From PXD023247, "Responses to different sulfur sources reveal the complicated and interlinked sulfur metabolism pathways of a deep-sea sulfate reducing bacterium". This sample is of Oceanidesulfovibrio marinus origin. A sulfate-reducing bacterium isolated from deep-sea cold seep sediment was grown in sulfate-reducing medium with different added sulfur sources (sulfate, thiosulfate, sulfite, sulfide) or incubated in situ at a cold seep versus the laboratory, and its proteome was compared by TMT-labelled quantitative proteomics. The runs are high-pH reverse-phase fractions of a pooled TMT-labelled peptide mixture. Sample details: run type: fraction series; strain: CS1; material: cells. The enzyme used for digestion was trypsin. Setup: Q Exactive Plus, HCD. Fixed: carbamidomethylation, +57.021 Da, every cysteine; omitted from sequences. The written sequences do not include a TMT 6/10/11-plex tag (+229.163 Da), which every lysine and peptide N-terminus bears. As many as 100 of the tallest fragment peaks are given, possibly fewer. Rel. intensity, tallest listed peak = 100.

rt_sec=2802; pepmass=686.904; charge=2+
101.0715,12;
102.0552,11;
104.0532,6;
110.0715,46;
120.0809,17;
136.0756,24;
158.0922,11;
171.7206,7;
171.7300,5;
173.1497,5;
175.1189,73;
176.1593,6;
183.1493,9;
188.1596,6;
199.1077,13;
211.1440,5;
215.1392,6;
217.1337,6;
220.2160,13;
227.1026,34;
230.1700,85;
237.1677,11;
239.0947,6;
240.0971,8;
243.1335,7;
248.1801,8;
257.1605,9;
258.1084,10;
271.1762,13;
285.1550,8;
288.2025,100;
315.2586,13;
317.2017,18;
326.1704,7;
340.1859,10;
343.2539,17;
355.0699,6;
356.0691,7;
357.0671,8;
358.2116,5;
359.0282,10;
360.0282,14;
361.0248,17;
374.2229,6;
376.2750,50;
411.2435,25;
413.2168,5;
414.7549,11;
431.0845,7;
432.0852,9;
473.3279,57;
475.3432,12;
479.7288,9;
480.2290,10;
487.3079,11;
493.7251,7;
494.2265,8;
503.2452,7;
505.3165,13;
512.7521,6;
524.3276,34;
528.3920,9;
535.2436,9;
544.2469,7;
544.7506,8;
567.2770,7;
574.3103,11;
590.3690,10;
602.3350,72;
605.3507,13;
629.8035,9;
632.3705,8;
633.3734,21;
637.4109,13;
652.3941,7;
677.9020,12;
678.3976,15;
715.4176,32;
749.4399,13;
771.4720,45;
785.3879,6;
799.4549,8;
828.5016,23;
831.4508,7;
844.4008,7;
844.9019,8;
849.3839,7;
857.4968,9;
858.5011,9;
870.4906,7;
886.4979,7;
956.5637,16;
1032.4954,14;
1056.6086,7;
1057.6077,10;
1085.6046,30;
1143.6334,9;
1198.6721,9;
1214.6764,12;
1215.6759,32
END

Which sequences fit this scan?
SGLDLLQEIR (0.99)

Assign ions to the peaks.
y2 at 288.2025, whole tag at 230.1700, y1 at 175.1189, b4 at 602.3350, y6 at 771.4720, b5 at 715.4176, b8 at 1085.6046, b6 at 828.5016, b1 at 317.2017, b7 at 956.5637, precursor-H2O^2+i at 678.3976, y2-NH3 at 271.1762, precursor-H2O^2 at 677.9020, imm(Q) at 101.0715, imm(E) at 102.0552, b3 at 487.3079, y1-NH3 at 158.0922, a8 at 1057.6077, y9 at 1056.6086, y7 at 886.4979, b2 at 374.2229

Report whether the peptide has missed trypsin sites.
Zero missed sites.